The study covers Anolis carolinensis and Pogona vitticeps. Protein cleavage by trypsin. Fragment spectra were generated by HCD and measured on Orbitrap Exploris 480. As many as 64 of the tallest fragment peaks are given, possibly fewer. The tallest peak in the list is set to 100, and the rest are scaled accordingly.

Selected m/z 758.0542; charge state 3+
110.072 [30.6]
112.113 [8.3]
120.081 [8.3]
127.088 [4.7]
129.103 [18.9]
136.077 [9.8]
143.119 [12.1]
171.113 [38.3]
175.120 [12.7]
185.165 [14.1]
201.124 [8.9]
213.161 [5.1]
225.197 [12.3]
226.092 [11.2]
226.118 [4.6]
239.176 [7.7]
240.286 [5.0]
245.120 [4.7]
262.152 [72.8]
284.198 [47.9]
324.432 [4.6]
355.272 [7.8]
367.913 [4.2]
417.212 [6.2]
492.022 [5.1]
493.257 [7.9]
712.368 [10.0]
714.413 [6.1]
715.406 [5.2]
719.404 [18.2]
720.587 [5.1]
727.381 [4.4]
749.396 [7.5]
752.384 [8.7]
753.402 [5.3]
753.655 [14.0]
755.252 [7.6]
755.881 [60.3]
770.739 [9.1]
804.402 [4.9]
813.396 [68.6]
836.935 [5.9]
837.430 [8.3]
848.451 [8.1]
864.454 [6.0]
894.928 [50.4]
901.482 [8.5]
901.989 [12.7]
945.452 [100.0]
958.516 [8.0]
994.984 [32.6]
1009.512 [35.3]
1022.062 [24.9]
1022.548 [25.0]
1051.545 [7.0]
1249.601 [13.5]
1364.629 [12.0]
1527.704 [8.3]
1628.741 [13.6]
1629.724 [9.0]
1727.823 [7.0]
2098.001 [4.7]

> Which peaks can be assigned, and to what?
y1 at 175.120, y2 at 262.152, y12^2+ at 712.368, y13^2+ at 755.881, y14^2+ at 813.396, y15^2+ at 894.928, y16^2+ at 945.452, y17^2+ at 994.984, b2 at 171.113, b3 at 284.198, a2 at 143.119, precursor-NH3^3+ at 752.384, int(LV-CO) at 185.165, int(VT) at 201.124, int(LV) at 213.161, Imm-F at 120.081, Imm-Y at 136.077

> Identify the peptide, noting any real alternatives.
VALVTYN[Deamidated]SEVTTEIRFADSR - high, 99%

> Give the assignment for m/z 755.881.
m/z 755.881, ion y13^2+, the last 13 residues (SEVTTEIRFADSR), charge 2+.

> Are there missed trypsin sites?
1, after R15.

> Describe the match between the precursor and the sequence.
Against the calculated m/z of 758.0534, the error is +1.1 ppm.

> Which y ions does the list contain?
y1, y2, y12, y13, y14, y15, y16 and y17.